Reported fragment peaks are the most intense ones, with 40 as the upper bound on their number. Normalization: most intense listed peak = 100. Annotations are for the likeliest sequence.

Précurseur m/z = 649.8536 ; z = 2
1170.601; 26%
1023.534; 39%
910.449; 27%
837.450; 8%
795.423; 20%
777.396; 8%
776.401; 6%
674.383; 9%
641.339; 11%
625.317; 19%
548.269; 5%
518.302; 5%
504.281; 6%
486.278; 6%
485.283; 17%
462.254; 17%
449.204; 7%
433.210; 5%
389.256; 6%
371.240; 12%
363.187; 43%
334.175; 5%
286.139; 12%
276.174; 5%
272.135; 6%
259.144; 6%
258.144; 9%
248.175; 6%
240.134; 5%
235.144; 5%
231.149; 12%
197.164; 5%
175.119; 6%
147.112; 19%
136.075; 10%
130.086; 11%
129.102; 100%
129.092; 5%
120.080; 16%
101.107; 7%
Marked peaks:
- y1-H2O, 129.10
- y3, 363.19
- y8, 910.45
- y10, 1170.60
- y7, 795.42
- y1, 147.11
- y5, 625.32
- y4, 462.25
- imm(F), 120.08
- internal LDG, 286.14
- b3-H2O, 371.24
- parent-NH3++, 641.34
- y1-NH3, 130.09
- imm(Y), 136.08
- b6, 674.38
- y2-H2O, 258.14
- b7, 837.45
- internal DGIY, 449.20
- a1, 101.11
- b3, 389.26
- a2, 248.18
- b2-NH3, 259.14
- b4, 504.28
- internal FLDG, 433.21
- internal GIY, 334.18
Candidate peptides: {"KFLDGIYVSEK": "99%"}
Intensity explained: 76%; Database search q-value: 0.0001

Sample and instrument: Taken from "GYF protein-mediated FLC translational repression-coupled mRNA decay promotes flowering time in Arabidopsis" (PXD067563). organism=Arabidopsis thaliana. Conditions of this sample: material: seedlings; time: 1 week old; genotype: wild type; treatment: GFP-Trap pull-down; extract: GFP-Trap immunoprecipitate, on-bead digest. The proteins had been digested by trypsin. The instrument in this experiment was Orbitrap Eclipse; ions were fragmented by HCD.